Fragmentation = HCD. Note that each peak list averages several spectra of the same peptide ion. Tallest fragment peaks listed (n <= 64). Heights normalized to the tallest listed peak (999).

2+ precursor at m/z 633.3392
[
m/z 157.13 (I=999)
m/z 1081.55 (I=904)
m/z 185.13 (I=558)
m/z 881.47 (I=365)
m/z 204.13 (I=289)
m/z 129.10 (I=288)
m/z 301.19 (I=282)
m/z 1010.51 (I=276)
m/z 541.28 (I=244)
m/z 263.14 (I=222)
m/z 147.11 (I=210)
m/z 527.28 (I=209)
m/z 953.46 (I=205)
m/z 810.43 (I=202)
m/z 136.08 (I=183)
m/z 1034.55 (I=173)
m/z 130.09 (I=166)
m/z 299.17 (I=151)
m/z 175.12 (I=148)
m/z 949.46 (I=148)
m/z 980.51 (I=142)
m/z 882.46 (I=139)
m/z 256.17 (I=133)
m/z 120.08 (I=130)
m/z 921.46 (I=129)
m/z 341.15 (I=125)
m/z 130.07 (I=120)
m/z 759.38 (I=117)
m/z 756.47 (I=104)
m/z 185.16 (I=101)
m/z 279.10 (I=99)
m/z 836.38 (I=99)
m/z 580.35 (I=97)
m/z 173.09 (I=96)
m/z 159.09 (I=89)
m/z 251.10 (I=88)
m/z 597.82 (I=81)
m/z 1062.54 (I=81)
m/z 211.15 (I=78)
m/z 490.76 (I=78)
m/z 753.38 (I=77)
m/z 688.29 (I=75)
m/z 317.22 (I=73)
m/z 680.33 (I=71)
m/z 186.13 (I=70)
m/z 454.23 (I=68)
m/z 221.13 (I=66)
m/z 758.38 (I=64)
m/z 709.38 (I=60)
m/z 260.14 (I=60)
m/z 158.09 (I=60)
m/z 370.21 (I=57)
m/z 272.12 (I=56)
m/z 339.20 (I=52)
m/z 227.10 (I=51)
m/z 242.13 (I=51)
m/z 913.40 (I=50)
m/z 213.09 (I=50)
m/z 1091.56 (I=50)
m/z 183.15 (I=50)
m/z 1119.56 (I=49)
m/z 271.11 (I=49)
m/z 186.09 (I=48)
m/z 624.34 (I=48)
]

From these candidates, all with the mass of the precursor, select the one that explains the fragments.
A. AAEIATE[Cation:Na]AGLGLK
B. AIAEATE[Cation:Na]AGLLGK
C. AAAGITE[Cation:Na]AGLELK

B (AIAEATE[Cation:Na]AGLLGK).

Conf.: 0.99
Fragment assignments:
- y1-H2O, 129.10
- y1-NH3, 130.09
- y1, 147.11
- a2, 157.13
- int(AT), 173.09
- b2, 185.13
- y2-H2O, 186.13
- y2, 204.13
- b3, 256.17
- int(AEA), 272.12
- y3, 317.22
- y11++, 541.28
- y12++, 597.82
- y7, 709.38
- y8, 810.43
- b9, 836.38
- y9, 881.47
- a10, 921.46
- b10, 949.46
- y10, 1010.51
- a11, 1034.55
- b11, 1062.54
- y11, 1081.55
- a12, 1091.56
- b12, 1119.56